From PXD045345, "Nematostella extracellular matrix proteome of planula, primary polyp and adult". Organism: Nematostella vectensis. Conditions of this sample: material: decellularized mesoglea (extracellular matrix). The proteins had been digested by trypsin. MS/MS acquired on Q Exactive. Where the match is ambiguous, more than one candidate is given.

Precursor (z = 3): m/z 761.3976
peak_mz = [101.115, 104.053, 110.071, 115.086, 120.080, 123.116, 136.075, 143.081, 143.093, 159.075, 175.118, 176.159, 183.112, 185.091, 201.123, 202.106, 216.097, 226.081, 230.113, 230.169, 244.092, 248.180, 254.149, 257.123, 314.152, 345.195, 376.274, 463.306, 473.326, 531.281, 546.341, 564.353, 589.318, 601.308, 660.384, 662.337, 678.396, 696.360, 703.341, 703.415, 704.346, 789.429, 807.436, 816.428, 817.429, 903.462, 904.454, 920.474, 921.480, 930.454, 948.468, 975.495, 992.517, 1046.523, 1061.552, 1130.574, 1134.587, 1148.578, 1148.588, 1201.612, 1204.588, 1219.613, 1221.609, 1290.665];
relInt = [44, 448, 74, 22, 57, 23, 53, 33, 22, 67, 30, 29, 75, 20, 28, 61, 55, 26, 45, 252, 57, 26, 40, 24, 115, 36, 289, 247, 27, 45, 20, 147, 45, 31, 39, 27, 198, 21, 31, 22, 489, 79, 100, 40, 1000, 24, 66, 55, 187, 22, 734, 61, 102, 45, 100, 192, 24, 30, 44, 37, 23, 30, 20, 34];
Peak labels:
376.274: y1
463.306: y2
564.353: y3
678.396: y4
807.436: y5
921.480: y6
992.517: y7
1134.587: y9
345.195: b1
589.318: b3
704.346: b4
817.429: b5
948.468: b6
1061.552: b7
1148.588: b8
1219.613: b9
1290.665: b10
546.341: y3-H2O
660.384: y4-H2O
789.429: y5-H2O
903.462: y6-H2O
904.454: y6-NH3
975.495: y7-NH3
1046.523: y8-NH3
1204.588: y10-NH3
930.454: b6-H2O
1130.574: b8-H2O
1201.612: b9-H2O
920.474: a6
115.086: int. AA-CO
143.081: int. AA
159.075: int. SA
183.112: int. LS-H2O
201.123: int. LS
216.097: int. NT
226.081: int. NE-H2O
230.113: int. SAA
244.092: int. NE
257.123: int. AAN
104.053: imm. M
230.169: tag ion
First choice: (tmt)-DMLDLMLSAAANENTSK(tmt)
ID confidence: 99%
PTMs: a TMT 6/10/11-plex tag on the N-terminus and a TMT 6/10/11-plex tag on K17 | Elemental formula: C90[13C]8H166N22[15N]2O33S2 | Theoretical neutral mass: 2281.1700 Da | Error: +0.4 ppm | Share of listed intensity explained: 86% | Backbone bonds with an ion: 15 of 16 | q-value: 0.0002 | Observed mass: 2281.171 Da | Residues whose order the peaks leave open: M2-L3